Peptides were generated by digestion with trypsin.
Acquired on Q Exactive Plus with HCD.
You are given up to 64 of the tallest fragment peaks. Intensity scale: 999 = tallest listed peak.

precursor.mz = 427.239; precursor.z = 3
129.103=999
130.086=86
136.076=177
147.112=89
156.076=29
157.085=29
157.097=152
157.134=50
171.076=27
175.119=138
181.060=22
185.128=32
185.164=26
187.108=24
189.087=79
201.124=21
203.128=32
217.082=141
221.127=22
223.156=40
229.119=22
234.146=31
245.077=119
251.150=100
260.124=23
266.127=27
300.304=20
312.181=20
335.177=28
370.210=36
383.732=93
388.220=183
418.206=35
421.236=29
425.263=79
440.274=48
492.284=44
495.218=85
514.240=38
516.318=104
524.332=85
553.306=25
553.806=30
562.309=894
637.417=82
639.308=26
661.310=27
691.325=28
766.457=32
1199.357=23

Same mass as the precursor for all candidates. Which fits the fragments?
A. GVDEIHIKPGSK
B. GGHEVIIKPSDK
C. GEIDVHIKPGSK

GVDEIHIKPGSK, labeled A.

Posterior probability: 99%
Peak assignments: a2 (129.103) | y1-NH3 (130.086) | y1 (147.112) | b2 (157.097) | internal DE-CO (217.082) | internal IH-CO (223.156) | y2 (234.146) | internal DE (245.077) | internal IH (251.150) | y4-H2O (370.210) | y7++ (383.732) | y4 (388.220) | precursor-H2O+++ (421.236) | y8++ (440.274) | internal DEIH (495.218) | y5 (516.318) | y10-H2O++ (553.306) | y10-H2O++ isotope (553.806) | y10++ (562.309) | y7 (766.457)